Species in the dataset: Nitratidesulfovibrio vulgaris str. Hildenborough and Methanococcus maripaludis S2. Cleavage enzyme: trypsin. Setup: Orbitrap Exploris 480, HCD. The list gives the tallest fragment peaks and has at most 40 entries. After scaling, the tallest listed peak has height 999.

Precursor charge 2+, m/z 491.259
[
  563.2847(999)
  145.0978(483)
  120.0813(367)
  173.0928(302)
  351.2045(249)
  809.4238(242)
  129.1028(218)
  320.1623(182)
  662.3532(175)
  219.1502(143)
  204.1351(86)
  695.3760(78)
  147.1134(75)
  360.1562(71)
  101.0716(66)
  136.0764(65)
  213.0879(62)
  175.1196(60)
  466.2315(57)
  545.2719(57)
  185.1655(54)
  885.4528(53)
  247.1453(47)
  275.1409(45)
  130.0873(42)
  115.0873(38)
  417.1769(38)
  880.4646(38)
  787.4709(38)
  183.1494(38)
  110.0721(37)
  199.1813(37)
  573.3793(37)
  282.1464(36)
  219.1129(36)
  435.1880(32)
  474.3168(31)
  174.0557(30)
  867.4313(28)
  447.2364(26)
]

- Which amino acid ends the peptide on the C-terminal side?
  Lysine (K)

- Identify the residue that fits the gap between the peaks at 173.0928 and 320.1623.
  Spacing 147.0695 -> phenylalanine (F), residue mass 147.0684.

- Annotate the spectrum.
  y1+ 147.1134, y2+ 204.1351, y3+ 351.2045, y4+ 466.2315, y5+ 563.2847, y5++ 282.1464, y6+ 662.3532, y7+ 809.4238, y8+ 880.4646, b2+ 173.0928, b3+ 320.1623, y1-H2O+ 129.1028, y1-NH3+ 130.0873, y5-H2O+ 545.2719, a2+ 145.0978, int(PD) 213.0879, int(AF) 219.1129, int(FV-CO) 219.1502, int(FV) 247.1453, int(PDF) 360.1562, int(PDFG) 417.1769, imm(F) 120.0813

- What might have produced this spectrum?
  TAFVPDFGK
How sure: high

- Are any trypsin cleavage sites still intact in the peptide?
  Missed sites: 0.